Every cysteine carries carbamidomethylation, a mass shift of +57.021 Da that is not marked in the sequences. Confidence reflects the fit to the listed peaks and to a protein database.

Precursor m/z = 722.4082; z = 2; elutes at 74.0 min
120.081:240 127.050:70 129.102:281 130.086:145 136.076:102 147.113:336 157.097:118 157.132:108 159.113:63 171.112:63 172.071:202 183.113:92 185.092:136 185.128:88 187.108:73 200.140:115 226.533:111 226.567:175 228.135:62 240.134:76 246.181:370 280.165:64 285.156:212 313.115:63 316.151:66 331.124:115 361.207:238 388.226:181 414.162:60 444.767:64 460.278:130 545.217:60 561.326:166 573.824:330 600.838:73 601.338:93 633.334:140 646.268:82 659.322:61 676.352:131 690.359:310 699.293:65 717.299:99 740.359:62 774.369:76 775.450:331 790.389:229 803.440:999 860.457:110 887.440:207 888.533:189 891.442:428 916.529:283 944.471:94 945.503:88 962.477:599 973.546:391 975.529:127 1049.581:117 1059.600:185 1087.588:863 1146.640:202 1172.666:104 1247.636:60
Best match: SPLPPYTTDVILK
Match confidence: 0.90
Modifications: none
Formula: C68H110N14O20
Calculated monoisotopic mass: 1442.8021 Da
Precursor error: -0.2 ppm
Matched intensity: 16%
Cleavages seen: 4 of 12
Protein: Reverse gyrase (rgy, H9UDK4)
Location: 856-868
Peaks accounted for: y1+ = 147.113, y9+ = 1049.581, y10+ = 1146.640, y10++ = 573.824, b2+ = 185.092, y1-H2O+ = 129.102, y1-NH3+ = 130.086, b3-H2O+ = 280.165, a2+ = 157.097, Y immonium = 136.076
Likely also present: ISRFEGLIGNIATNDTVDVK/3 at m/z 721.39, with y2+ = 246.181, y3+ = 361.207, y4+ = 460.278, y5+ = 561.326, b5+ = 633.334, y6+ = 676.352, b6+ = 690.359, y7+ = 790.389, b7+ = 803.440, y8+ = 891.442, b8+ = 916.529, y9+ = 962.477, b9+ = 973.546, b10+ = 1087.588

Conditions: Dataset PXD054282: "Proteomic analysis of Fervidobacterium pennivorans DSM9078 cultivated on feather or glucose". The sample material stems from Fervidobacterium pennivorans DSM 9078. The sample: strain: DSM 9078; genome: CP003260. The protease used was trypsin. Mass spectrometer used: Orbitrap Exploris 480.